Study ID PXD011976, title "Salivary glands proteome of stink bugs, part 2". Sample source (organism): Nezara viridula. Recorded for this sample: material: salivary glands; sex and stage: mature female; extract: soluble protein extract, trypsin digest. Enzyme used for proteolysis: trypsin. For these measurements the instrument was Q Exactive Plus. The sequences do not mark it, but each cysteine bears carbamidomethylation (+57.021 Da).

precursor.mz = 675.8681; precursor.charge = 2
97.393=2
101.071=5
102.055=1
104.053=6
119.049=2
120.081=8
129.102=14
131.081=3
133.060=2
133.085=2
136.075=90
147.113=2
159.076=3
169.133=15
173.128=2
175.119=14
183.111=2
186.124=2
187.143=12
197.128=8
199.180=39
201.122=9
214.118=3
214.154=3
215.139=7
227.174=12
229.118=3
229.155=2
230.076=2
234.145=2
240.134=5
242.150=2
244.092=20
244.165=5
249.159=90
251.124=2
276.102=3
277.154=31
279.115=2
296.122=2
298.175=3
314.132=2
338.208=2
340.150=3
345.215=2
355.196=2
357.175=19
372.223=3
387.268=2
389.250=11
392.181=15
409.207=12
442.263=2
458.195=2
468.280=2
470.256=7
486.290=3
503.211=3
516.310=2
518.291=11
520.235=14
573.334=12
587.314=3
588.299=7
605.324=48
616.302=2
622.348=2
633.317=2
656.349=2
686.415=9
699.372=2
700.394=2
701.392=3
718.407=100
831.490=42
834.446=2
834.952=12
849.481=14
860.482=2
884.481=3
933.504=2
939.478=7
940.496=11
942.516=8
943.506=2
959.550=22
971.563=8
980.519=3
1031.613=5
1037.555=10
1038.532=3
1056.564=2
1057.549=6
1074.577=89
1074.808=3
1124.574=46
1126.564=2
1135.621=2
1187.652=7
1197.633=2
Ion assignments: y1 +R (175.119), y3 +TL (389.250), y4 +E (518.291), y5 +S (605.324), y6 +L (718.407), y7 +I (831.490), y8 +Q (959.550), y9 +D (1074.577), y10 +L (1187.652), b2 +YL (277.154), b3 +D (392.181), b4 +Q (520.235), b5 +I (633.317), y3-17 (372.223), y5-18 (587.314), y5-17 (588.299), y6-18 (700.394), y8-17 (942.516), y9-18 (1056.564), y9-17 (1057.549), b4-17 (503.211), b5-17 (616.302), a2 (249.159), int(LS-28) (173.128), int(LS-18) (183.111), int(TL-28) (187.143), int(TL-18) (197.128), int(IL-28) (199.180), int(LS) (201.122), int(QI-28) (214.154), int(TL) (215.139), int(IL) (227.174), int(LD) (229.118), int(QI) (242.150), int(DQ) (244.092), int(LDQ) (357.175), int(QILS) (442.263), int(LDQI) (470.256), imm Q (101.071), imm E (102.055), imm Y (136.075)
Hits: {"YLDQILSETLR": "99%"}
Molecular formula: C60H99N15O20
Calculated monoisotopic mass: 1349.7191 Da
Mass error: +1.9 ppm
Share of listed intensity explained: 73%
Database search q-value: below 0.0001
Protein match: Cytochrome P450 (NEZAVI_LOCUS10242, A0A9P0HFK4)
Protein's organism: Nezara viridula
Measured neutral mass: 1349.722 Da
Residues whose order the peaks leave open: T9-L10